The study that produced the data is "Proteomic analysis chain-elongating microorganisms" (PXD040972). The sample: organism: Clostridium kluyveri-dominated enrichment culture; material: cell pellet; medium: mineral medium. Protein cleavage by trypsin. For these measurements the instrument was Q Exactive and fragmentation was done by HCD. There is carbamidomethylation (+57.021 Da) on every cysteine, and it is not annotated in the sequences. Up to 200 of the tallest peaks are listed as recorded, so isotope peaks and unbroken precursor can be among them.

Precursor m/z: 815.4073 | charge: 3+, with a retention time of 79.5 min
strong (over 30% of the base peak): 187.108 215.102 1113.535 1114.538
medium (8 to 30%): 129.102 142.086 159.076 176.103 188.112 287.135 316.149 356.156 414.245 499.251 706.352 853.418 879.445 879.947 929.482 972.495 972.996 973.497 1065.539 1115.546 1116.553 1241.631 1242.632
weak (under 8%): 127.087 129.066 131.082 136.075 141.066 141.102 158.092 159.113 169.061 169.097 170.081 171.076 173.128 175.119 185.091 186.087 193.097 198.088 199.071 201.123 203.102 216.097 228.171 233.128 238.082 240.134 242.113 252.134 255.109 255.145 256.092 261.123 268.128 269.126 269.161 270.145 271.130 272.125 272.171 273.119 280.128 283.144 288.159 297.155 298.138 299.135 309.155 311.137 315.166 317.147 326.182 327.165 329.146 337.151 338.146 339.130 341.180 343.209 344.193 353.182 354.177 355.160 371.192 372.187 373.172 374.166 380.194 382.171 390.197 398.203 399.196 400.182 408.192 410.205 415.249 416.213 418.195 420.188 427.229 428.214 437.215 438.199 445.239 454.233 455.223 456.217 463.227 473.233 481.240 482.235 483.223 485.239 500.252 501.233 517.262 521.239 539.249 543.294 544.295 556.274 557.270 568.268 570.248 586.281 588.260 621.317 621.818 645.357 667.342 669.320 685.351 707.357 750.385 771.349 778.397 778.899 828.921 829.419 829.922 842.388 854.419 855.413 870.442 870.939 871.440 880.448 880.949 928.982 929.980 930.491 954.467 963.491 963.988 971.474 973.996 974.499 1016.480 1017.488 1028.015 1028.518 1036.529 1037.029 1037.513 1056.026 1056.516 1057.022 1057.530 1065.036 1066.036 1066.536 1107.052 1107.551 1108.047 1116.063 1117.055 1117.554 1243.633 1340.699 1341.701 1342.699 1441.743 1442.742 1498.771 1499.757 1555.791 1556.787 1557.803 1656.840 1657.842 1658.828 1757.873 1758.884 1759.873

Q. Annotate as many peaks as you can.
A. int TG-CO (131.082); imm Y (136.075); int TG-H2O (141.066); int AP-CO (141.102); y1-NH3 (158.092); int TG (159.076); int AP (169.097); int VT-CO (173.128); y1 (175.119); int TT-H2O (185.091); int GQ (186.087); a2 (187.108); a2 iso1 (188.112); int QS-H2O (198.088); int VT (201.123); int TT (203.102); b2 (215.102); int QS (216.097); int VK (228.171); int PY-CO (233.128); int AAP (240.134); int GQS-H2O (255.109); y2-NH3 (255.145); int PY (261.123); int TGQ-H2O (269.126); int EAA (272.125); y2 (272.171); int GQS (273.119); int YF-CO (283.144); int TGQ (287.135); a3 (288.159); int QSV-H2O (297.155); b3-H2O (298.138); int YF (311.137); int QSV (315.166); b3 (316.149); int TTGG (317.147); y3-NH3 (326.182); y3 (343.209); b4-H2O (355.160); int GQSV (372.187); b4 (373.172); int TGQS (374.166); int PYF (408.192); y4 (414.245); y4 iso1 (415.249); int QSVT (416.213); a5 (473.233); b5-H2O (483.223); b5 (501.233); y5 (543.294); y5 iso1 (544.295); y9++ (557.270); b6-H2O (570.248); b6 (588.260); y10++ (621.317); y10++ iso1 (621.818); b7-H2O (669.320); y6 (706.352); y6 iso1 (707.357); b8-NH3 (771.349); y14++ (778.397); y14++ iso1 (778.899); y15++ (828.921); y15++ iso1 (829.419); y15++ iso2 (829.922); y7 (853.418); y7 iso1 (854.419); y16-H2O++ (870.442); y16-NH3++ (870.939); y16-NH3++ iso1 (871.440); y16++ (879.445); y16++ iso1 (879.947); y16++ iso2 (880.448); y16++ iso3 (880.949); y17++ (928.982); y17++ iso1 (929.482); y17++ iso2 (929.980); y18-H2O++ (963.491); y18-NH3++ (963.988); y18++ (972.495); y18++ iso1 (972.996); y18++ iso2 (973.497); y18++ iso3 (973.996); y8 (1016.480); y8 iso1 (1017.488); y19-NH3++ (1028.015); y19-NH3++ iso1 (1028.518); y19++ (1036.529); y19++ iso1 (1037.029); y20-H2O++ (1056.026); y20-NH3++ (1056.516); y20-NH3++ iso1 (1057.022); y20-NH3++ iso2 (1057.530); y20++ (1065.036); y20++ iso1 (1065.539); y20++ iso2 (1066.036); y20++ iso3 (1066.536); y21-NH3++ (1107.052); y21-NH3++ iso1 (1107.551); y21-NH3++ iso2 (1108.047); y9 (1113.535); y9 iso1 (1114.538); y9 iso2 (1115.546); y9 iso3 (1116.553); y10 (1241.631); y10 iso1 (1242.632); y10 iso2 (1243.633); y11 (1340.699); y11 iso1 (1341.701); y11 iso2 (1342.699); y12 (1441.743); y12 iso1 (1442.742); y13 (1498.771); y14 (1555.791); y14 iso1 (1556.787); y14 iso2 (1557.803); y15 (1656.840); y15 iso1 (1657.842); y16 (1757.873); y16 iso1 (1758.884); y16 iso2 (1759.873)

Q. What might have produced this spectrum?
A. DVTGQSVTTGGTVKPYFYEAAPR (firm, 99%)

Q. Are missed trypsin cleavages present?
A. No missed cleavages.

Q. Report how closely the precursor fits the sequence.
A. Theoretical m/z 815.4079; mass error -0.8 ppm.

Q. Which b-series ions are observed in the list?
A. b2, b3, b4, b5 and b6.

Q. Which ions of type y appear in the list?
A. y1, y2, y3, y4, y5, y6, y7, y8, y9, y10, y11, y12, y13, y14, y15, y16, y17, y18, y19 and y20.